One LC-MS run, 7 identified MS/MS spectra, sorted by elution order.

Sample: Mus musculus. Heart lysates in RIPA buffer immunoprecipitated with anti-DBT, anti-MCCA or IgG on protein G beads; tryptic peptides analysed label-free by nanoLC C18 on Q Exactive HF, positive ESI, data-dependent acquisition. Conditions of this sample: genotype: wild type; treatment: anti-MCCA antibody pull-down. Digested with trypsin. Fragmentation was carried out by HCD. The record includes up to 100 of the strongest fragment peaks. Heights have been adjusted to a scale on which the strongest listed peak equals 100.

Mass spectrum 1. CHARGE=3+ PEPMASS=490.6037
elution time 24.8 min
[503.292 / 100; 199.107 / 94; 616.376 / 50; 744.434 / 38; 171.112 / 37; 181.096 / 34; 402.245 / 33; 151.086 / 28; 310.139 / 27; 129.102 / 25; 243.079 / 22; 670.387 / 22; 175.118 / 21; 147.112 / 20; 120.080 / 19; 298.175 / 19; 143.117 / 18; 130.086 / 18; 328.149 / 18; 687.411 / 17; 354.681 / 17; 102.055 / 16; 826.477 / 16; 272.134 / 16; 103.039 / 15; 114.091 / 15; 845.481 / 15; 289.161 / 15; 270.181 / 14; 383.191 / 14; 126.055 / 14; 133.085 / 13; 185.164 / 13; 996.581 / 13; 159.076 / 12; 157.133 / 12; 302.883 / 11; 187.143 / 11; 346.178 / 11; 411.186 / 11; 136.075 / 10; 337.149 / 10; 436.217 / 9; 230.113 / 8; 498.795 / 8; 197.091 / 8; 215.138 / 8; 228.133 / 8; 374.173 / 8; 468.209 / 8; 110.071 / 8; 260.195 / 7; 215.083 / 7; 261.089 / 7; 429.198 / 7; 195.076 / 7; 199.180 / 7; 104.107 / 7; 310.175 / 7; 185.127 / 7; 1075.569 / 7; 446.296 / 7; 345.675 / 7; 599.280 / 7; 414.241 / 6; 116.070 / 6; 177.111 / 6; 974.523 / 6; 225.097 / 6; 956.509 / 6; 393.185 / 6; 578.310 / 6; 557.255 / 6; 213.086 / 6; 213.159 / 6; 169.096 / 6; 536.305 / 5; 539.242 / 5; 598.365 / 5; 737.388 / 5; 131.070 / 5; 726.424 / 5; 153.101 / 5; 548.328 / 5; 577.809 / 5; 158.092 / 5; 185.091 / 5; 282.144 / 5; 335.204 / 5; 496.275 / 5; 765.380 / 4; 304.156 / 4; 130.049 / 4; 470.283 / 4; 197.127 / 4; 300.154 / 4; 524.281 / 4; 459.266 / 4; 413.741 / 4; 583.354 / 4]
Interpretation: [Acetyl]-VGVPTETGALTLNR
Probability correct: 85%
Close rivals: -
Theoretical neutral mass: 1468.7886 Da; Bond coverage: 12 of 13; Protein match: 3-ketoacyl-CoA thiolase, mitochondrial (Acaa2, Q8BWT1); Protein's organism: Mus musculus
Ion assignments: y1 at 175.118, y2 at 289.161, y3 at 402.245, y4 at 503.292, y5 at 616.376, y6 at 687.411, y7 at 744.434, y8 at 845.481, y9 at 974.523, y10 at 1075.569, b2 at 199.107, b3 at 298.175, b5 at 496.275, y1-NH3 at 158.092, y2-NH3 at 272.134, y5-H2O at 598.365, y6-NH3 at 670.387, y6-H2O++ at 335.204, y7-H2O at 726.424, y8-H2O++ at 414.241, y9-H2O at 956.509, y11-H2O++ at 577.809, b2-H2O at 181.096, b8-H2O at 765.380, a1 at 114.091, a2 at 171.112, a3 at 270.181, internal AL-CO at 157.133, internal TG at 159.076, internal AL at 185.127, internal LT-CO at 187.143, internal VP at 197.127, internal LT at 215.138, internal LN at 228.133, internal TGA at 230.113, internal PTE-H2O at 310.139, internal PTE at 328.149, internal PTET at 429.198, internal PTETGA at 557.255, immonium E at 102.055, y11-H2O++ M+1 at 578.310

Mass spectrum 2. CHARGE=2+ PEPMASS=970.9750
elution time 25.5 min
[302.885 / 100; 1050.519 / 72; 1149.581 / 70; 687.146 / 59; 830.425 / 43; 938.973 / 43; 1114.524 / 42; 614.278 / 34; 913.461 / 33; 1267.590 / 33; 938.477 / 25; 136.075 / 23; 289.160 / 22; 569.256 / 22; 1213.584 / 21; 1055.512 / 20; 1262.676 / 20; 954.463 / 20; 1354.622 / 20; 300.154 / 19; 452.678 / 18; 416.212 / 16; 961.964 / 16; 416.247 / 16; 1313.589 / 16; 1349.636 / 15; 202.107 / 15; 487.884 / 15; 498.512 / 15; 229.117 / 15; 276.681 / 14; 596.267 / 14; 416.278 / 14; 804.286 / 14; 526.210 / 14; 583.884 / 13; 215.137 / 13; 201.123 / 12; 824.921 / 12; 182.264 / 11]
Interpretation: LDAENAIVHM[Oxidation]GGQWLGGR as its M+1 isotope
Probability correct: 90%
Close rivals: -
Theoretical neutral mass: 1938.9370 Da; Bond coverage: 7 of 17; Protein match: Nucleolysin TIAR (Tial1, P70318); Protein's organism: Mus musculus
Ion assignments: y3 at 289.160, y8 at 830.425, y10 at 1114.524, y11 at 1213.584, b2 at 229.117, b3 at 300.154, b6 at 614.278, y9-CH4SO at 913.461, y10-CH4SO at 1050.519, y11-CH4SO at 1149.581, y12-CH4SO at 1262.676, b5-NH3 at 526.210, b6-H2O at 596.267, a2 at 201.123, precursor-CH4SO++ at 938.477, precursor-NH3++ at 961.964, precursor-CH4SO++ M+1 at 938.973

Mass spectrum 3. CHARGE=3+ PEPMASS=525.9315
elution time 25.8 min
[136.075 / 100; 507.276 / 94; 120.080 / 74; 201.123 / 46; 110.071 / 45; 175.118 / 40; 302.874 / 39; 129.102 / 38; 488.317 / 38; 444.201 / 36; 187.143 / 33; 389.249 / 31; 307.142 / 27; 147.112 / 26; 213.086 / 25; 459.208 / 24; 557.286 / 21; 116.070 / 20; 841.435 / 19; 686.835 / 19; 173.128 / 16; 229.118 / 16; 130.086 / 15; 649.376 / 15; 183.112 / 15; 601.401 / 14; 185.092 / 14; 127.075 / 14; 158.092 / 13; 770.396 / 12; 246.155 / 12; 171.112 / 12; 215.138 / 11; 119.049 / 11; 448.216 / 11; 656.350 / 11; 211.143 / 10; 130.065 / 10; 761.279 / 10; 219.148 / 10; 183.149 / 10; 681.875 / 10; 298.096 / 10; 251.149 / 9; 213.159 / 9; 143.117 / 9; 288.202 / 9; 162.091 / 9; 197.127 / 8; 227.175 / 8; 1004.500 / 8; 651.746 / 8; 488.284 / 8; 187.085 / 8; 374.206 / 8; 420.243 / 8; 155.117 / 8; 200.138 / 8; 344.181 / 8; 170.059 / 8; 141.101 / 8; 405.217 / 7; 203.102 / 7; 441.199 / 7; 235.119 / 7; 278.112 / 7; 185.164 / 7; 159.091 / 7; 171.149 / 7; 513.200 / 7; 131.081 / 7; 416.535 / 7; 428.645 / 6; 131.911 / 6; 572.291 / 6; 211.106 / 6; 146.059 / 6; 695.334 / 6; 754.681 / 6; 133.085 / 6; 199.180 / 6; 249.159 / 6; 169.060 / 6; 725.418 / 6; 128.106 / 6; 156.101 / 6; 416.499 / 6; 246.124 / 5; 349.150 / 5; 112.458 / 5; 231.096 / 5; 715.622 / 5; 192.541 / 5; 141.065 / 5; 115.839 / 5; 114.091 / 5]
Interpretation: [Acetyl]-TSLDLYANVIHC[Carbamidomethyl]K
Probability correct: 85%
Close rivals: -
Theoretical neutral mass: 1574.7763 Da; Bond coverage: 11 of 12; Protein match: Isocitrate dehydrogenase [NAD] subunit gamma 1, mitochondrial (Idh3g, P70404); Protein's organism: Mus musculus
Ion assignments: y1 at 147.112, y2 at 307.142, y3 at 444.201, y4 at 557.286, y5 at 656.350, y6 at 770.396, y7 at 841.435, y8 at 1004.500, b2 at 231.096, b3 at 344.181, b4 at 459.208, b5 at 572.291, y1-H2O at 129.102, y1-NH3 at 130.086, b2-H2O at 213.086, b4-H2O at 441.199, a1 at 116.070, a2 at 203.102, internal YAN at 349.150, internal YANV at 448.216, immonium H at 110.071, immonium Y at 136.075

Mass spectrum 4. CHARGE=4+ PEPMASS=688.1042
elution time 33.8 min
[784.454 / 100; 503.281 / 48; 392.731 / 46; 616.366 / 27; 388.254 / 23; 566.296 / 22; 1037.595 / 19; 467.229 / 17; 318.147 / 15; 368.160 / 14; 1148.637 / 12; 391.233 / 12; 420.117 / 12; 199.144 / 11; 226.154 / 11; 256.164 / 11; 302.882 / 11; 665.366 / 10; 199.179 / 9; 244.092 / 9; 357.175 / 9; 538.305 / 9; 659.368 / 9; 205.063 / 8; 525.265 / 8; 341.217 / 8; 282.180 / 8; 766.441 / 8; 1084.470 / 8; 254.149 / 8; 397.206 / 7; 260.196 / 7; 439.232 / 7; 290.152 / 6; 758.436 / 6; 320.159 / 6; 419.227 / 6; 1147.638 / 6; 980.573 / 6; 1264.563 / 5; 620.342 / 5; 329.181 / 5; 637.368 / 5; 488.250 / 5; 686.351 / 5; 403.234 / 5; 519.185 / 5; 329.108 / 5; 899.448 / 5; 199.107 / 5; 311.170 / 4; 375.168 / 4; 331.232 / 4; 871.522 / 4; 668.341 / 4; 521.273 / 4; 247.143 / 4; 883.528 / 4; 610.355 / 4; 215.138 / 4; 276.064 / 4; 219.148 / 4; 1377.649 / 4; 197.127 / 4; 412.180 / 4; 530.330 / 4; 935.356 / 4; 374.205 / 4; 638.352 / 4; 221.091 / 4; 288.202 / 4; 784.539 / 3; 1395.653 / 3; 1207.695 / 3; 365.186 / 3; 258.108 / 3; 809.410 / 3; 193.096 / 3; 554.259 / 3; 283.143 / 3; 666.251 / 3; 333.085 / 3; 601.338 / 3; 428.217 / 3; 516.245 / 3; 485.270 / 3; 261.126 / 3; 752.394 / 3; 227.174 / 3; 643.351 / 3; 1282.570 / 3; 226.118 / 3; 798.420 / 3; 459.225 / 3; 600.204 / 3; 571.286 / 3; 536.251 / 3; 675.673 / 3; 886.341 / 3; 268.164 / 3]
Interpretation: VVGYFVSGC[Carbamidomethyl]DPTIM[Oxidation]GIGPVPAIN[Deamidated]GALK
Probability correct: 99%
Close rivals: -
Theoretical neutral mass: 2748.3867 Da; Bond coverage: 20 of 26; Protein match: 3-ketoacyl-CoA thiolase, mitochondrial (Acaa2, Q8BWT1); Protein's organism: Mus musculus
Ion assignments: y2 at 260.196, y3 at 331.232, y4 at 388.254, y5 at 503.281, y6 at 616.366, y8 at 784.454, y8++ at 392.731, y9 at 883.528, y10 at 980.573, y11 at 1037.595, y13 at 1207.695, b2 at 199.144, b3 at 256.164, b4 at 419.227, b5 at 566.296, b6 at 665.366, b7 at 752.394, b8 at 809.410, b10 at 1084.470, b12 at 1282.570, b13 at 1395.653, b12-H2O at 1264.563, b13-H2O at 1377.649, a4 at 391.233, a6 at 637.368, internal GY-CO at 193.096, internal PV at 197.127, internal PT at 199.107, internal M[Oxidation]G at 205.063, internal TI at 215.138, internal FV-CO at 219.148, internal GY at 221.091, internal N[Deamidated]GA at 244.092, internal FV at 247.143, internal GPV at 254.149, internal IM[Oxidation] at 261.126, internal IGP at 268.164, internal C[Carbamidomethyl]D at 276.064, internal PAI at 282.180, internal IM[Oxidation]G at 318.147, internal VGY at 320.159, internal GC[Carbamidomethyl]D at 333.085, internal AIN[Deamidated]G at 357.175, internal GYF at 368.160, internal M[Oxidation]GIG at 375.168, internal PAIN[Deamidated] at 397.206, internal SGC[Carbamidomethyl]D at 420.117, internal PTIM[Oxidation] at 459.225, internal VGYF at 467.229, internal PTIM[Oxidation]G at 516.245, internal PAIN[Deamidated]GA at 525.265

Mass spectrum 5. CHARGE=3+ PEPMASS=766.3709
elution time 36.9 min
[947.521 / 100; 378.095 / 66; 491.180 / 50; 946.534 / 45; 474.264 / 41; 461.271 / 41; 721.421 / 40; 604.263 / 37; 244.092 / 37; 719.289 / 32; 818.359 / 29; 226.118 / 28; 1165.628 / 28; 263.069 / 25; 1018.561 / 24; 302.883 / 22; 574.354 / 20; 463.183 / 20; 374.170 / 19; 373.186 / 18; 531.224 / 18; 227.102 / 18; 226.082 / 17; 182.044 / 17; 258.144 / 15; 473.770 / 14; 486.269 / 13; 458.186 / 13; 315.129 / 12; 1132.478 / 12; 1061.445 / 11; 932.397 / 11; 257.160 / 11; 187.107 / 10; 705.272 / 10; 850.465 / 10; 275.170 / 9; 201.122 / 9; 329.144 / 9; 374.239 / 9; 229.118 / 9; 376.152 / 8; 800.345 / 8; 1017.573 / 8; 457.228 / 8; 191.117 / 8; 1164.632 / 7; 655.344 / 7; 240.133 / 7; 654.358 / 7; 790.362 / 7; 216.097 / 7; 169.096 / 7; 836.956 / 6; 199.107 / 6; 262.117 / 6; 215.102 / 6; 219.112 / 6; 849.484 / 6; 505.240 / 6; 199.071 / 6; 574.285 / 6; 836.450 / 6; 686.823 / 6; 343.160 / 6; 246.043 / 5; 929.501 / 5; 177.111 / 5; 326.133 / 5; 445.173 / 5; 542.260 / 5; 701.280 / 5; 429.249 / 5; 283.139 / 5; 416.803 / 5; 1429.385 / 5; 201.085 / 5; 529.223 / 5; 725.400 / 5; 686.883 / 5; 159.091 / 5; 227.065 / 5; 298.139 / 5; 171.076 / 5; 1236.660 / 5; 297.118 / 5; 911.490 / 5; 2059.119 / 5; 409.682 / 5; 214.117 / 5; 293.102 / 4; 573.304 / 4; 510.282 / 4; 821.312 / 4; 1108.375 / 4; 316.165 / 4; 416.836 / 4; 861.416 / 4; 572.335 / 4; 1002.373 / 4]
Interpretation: DM[Oxidation]DLIDVNEAFAPQ[Deamidated]FLSVQK
Probability correct: 95%
Close rivals: -
Theoretical neutral mass: 2296.0933 Da; Bond coverage: 17 of 19; Protein match: 3-ketoacyl-CoA thiolase, mitochondrial (Acaa2, Q8BWT1); Protein's organism: Mus musculus
Ion assignments: y2 at 275.170, y3 at 374.239, y4 at 461.271, y5 at 574.354, y6 at 721.421, y7 at 850.465, y8 at 947.521, y8++ at 474.264, y9 at 1018.561, y10 at 1165.628, y11 at 1236.660, b2 at 263.069, b3 at 378.095, b4 at 491.180, b5 at 604.263, b6 at 719.289, b7 at 818.359, b8 at 932.397, b9 at 1061.445, b10 at 1132.478, y2-H2O at 257.160, y2-NH3 at 258.144, y8-H2O at 929.501, b2-CH4SO at 199.071, b6-H2O at 701.280, b7-H2O at 800.345, a4 at 463.183, a7 at 790.362, internal AP at 169.096, internal SV at 187.107, internal AF-CO at 191.117, internal PQ[Deamidated]-CO at 199.107, internal EA at 201.085, internal LS at 201.122, internal VN at 214.117, internal DV at 215.102, internal NE-CO at 216.097, internal AF at 219.112, internal NE-H2O at 226.082, internal PQ[Deamidated] at 227.102, internal DL at 229.118, internal NE at 244.092, internal NEA-H2O at 297.118, internal APQ[Deamidated] at 298.139, internal NEA at 315.129, internal FAP at 316.165, internal DVN at 329.144, internal VNE at 343.160, internal PQ[Deamidated]F at 374.170, internal M[Oxidation]DL at 376.152, internal DLID at 457.228, internal DVNE at 458.186, internal PQ[Deamidated]FLS at 574.285

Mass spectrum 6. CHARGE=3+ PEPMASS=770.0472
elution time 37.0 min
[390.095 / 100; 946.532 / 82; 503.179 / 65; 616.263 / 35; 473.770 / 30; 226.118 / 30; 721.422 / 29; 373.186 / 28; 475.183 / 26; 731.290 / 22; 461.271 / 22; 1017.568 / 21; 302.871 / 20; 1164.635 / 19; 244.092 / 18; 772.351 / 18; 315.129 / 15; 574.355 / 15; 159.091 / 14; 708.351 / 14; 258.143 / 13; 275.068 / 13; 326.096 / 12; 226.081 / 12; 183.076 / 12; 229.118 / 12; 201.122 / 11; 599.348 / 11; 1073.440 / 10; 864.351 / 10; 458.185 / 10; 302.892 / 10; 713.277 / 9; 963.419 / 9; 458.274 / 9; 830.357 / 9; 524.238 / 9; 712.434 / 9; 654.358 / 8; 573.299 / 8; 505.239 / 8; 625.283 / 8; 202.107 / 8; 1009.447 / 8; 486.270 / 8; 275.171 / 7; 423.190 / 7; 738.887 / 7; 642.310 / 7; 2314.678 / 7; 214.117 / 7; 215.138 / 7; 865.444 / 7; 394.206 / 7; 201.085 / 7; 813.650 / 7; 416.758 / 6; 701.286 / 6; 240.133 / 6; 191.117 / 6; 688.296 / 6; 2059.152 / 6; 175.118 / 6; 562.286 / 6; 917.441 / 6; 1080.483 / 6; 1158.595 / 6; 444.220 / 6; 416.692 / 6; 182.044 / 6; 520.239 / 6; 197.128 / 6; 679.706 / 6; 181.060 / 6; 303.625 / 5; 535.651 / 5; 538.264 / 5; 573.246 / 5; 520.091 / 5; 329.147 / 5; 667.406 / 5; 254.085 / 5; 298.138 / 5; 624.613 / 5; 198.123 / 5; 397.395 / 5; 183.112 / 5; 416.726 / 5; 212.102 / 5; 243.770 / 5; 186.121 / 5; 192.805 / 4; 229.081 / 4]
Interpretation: [Formyl]-DMDLIDVNEAFAPQFLSVQK
Probability correct: 90%
Close rivals: -
Theoretical neutral mass: 2307.1093 Da; Bond coverage: 14 of 19; Protein match: 3-ketoacyl-CoA thiolase, mitochondrial (Acaa2, Q8BWT1); Protein's organism: Mus musculus
Ion assignments: y2 at 275.171, y4 at 461.271, y5 at 574.355, y6 at 721.422, y8 at 946.532, y8++ at 473.770, y9 at 1017.568, y10 at 1164.635, b2 at 275.068, b3 at 390.095, b4 at 503.179, b5 at 616.263, b6 at 731.290, b7 at 830.357, b9 at 1073.440, y2-NH3 at 258.143, y7-NH3++ at 416.726, b6-H2O at 713.277, a4 at 475.183, internal EA-H2O at 183.076, internal LS-H2O at 183.112, internal VN-CO at 186.121, internal PQ-CO at 198.123, internal EA at 201.085, internal LS at 201.122, internal VN at 214.117, internal NE-H2O at 226.081, internal PQ at 226.118, internal DL at 229.118, internal NE at 244.092, internal NEA at 315.129, internal DVN at 329.147, internal PQF at 373.186, internal FAPQ at 444.220, internal DVNE at 458.185, internal PQFL at 486.270, internal PQFLS at 573.299

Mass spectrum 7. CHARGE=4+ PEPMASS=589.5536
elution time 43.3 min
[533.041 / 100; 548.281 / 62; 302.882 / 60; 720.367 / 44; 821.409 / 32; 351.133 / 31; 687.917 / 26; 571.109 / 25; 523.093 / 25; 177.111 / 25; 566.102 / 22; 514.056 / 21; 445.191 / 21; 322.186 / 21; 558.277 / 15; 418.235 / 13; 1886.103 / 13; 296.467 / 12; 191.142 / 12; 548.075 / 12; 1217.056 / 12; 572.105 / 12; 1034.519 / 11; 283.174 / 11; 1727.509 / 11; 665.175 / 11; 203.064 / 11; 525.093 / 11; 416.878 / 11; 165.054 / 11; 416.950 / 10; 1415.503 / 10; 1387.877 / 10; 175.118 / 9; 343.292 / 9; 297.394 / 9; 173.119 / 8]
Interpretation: SDIEILM[Oxidation]EFLLNVTTAPEFR as its M+1 isotope
Probability correct: 90%
Close rivals: -
Theoretical neutral mass: 2353.1875 Da; Bond coverage: 9 of 19; Protein match: Cytochrome b-c1 complex subunit 2, mitochondrial (Uqcrc2, Q9DB77); Protein's organism: Mus musculus
Ion assignments: y1 at 175.118, y2 at 322.186, y4 at 548.281, y6 at 720.367, y7 at 821.409, y9 at 1034.519, b2 at 203.064, b4 at 445.191, b5 at 558.277